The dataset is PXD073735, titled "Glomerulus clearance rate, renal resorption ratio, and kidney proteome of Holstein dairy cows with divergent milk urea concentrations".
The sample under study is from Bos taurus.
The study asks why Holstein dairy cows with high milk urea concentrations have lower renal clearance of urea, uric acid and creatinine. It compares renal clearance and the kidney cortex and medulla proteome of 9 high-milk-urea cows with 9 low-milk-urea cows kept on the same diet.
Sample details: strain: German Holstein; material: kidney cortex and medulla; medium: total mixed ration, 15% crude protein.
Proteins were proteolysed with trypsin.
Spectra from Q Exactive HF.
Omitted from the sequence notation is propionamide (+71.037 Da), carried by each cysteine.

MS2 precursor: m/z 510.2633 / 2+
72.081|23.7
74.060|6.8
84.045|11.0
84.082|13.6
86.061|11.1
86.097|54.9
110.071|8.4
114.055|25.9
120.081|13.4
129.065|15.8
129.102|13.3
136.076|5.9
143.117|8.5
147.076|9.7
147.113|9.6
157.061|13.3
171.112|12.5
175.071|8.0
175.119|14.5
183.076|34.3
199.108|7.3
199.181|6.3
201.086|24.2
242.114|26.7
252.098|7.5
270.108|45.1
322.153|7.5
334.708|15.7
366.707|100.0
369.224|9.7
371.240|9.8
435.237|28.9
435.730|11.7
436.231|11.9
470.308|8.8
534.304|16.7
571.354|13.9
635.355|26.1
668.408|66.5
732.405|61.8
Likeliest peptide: (ac)-ASSPTVLM(ox)R, probability 0.99
Calculated mass: 1018.5117 Da
Matched intensity: 79%
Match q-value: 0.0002
Species: Bos taurus
Stretches of unproven order: none
Labelled peaks: 72.08 -> immonium V, 74.06 -> immonium T, 86.06 -> a1, 86.10 -> immonium L/I, 114.06 -> b1, 147.08 -> int(SS-CO), 157.06 -> int(SS-H2O), 171.11 -> int(PT-CO), 175.07 -> int(SS), 175.12 -> y1, 183.08 -> b2-H2O, 199.11 -> int(PT), 201.09 -> b2, 270.11 -> b3-H2O, 322.15 -> y2, 334.71 -> y6-CH4SO^2, 366.71 -> y6^2, 371.24 -> y3-CH4SO, 435.24 -> y3, 470.31 -> y4-CH4SO, 534.30 -> y4, 571.35 -> y5-CH4SO, 635.36 -> y5, 668.41 -> y6-CH4SO, 732.41 -> y6